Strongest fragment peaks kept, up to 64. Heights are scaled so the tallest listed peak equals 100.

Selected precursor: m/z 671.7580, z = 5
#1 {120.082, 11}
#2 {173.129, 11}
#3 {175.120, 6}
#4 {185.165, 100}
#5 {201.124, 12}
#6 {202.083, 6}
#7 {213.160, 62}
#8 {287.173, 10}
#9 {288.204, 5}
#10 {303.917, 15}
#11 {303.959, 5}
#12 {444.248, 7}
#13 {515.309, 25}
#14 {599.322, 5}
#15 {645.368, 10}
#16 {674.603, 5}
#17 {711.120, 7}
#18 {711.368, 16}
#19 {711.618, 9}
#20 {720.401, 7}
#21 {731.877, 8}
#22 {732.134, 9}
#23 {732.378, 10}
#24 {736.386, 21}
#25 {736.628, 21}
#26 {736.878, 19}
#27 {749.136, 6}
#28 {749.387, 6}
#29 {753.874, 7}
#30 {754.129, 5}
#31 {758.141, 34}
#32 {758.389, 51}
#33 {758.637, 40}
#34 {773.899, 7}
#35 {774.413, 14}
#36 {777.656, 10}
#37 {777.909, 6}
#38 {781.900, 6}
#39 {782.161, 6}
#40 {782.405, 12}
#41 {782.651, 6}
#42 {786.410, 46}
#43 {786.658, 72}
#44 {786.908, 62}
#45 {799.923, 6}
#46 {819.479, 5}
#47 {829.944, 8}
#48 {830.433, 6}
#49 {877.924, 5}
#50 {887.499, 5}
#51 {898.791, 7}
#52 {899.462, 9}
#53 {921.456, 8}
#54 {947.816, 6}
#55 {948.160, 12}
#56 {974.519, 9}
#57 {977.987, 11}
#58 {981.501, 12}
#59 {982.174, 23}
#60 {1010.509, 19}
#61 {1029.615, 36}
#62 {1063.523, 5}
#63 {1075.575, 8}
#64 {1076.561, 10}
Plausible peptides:
  LVLSTFSNIREELGHLQNDLTSLENDKIR	99%
Modified residues: none
Molecular formula: C145H240N42O49
Mass error: -1.3 ppm
Protein match: Protein POF1B (Pof1b, Q8K4L4)
Protein positions: 328-356
Labelled peaks: imm. F (120.082) | y1 (175.120) | a2 (185.165) | b2 (213.160) | y2 (288.204) | y7(2+) (444.248) | y15(3+) (599.322) | y5 (645.368) | y6 (774.413) | y14(2+) (829.944) | y7 (887.499) | y23(3+) (898.791) | y24(3+) (947.816) | y8 (974.519) | y25(3+) (981.501) | y26(3+) (1010.509) | y9 (1075.575)

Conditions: Sample origin: Mus musculus. The sample: genotype: wild type; health: healthy. Digestion of the proteins employed trypsin. For these measurements the instrument was Q Exactive HF-X and fragmentation was done by HCD.